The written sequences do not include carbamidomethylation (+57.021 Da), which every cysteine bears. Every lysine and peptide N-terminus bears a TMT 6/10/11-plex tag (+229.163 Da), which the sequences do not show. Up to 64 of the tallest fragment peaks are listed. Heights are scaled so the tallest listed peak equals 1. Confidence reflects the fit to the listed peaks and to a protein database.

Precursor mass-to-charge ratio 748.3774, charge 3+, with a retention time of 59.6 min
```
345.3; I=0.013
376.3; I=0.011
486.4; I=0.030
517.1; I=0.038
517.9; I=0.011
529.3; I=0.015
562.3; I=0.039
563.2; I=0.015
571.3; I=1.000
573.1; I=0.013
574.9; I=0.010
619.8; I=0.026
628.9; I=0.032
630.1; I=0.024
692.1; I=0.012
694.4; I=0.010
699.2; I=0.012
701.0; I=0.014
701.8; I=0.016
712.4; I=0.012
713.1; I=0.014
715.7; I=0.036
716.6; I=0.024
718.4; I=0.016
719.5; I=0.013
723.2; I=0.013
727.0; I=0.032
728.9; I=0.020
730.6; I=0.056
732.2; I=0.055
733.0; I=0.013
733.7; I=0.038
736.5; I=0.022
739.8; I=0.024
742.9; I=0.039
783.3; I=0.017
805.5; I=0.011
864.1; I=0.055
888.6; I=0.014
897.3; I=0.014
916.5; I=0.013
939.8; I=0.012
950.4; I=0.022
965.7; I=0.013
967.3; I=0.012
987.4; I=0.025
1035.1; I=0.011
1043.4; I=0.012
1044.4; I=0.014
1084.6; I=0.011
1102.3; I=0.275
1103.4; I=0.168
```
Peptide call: DGDGQTLAN[+0.9840]GLGPVGESNRR (confidence 90%)
Modifications: deamidation on N9 | Formula: C88[13C]4H152N29[15N]O35 | Calculated mass: 2242.1141 Da | Mass error: -1.7 ppm | Cleavages seen: 4 of 19 | Source protein: Liprin-alpha-3 (Ppfia3, P60469) | Location: 215-234 | Protein's organism: Mus musculus
Peak identities: 486.4 -> y9++ | 571.3 -> y11++ | 628.9 -> y12++ | 864.1 -> y17++ | 517.1 -> b3 | 987.4 -> b8 | 1102.3 -> b9 | 562.3 -> y11-H2O++ | 619.8 -> y12-H2O++ | 517.9 -> b3 13C | 1103.4 -> b9 13C

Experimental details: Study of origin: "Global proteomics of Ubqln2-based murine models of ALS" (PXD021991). Organisms in this study: Homo sapiens and Mus musculus. Sample details: material: hippocampus; tmt channels: Ubqln2 knockout and wild type littermates mixed; method: TMT10-plex SPS-MS3, Orbitrap Fusion; fraction: 5. The sample was digested using trypsin. Fragmentation was carried out by CID. Fragment tolerance: 0.5 m/z.